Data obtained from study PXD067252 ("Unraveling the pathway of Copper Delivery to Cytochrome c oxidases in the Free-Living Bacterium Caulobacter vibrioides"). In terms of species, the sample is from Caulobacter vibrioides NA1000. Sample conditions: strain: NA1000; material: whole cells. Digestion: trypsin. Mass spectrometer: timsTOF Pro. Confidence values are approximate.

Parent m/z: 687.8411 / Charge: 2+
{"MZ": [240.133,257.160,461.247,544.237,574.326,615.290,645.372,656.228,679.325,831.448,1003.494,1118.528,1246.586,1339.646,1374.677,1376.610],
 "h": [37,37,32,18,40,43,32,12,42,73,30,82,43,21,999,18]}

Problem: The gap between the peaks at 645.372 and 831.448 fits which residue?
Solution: For a gap of 186.076, the match is tryptophan (W), with residue mass 186.079.

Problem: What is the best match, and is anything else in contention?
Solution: KQDGDWALSAQR (0.99)

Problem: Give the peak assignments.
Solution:
- 240.133: b2-NH3
- 257.160: b2
- 461.247: y4
- 544.237: b5
- 574.326: y5
- 615.290: y11-NH3(2+)
- 645.372: y6
- 679.325: prec-NH3(2+)
- 831.448: y7
- 1003.494: y9
- 1118.528: y10
- 1246.586: y11
- 1374.677: prec

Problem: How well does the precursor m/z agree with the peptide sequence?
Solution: The deviation from the calculated m/z of 687.8417 is -0.8 ppm.

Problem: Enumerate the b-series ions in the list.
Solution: b2 and b5.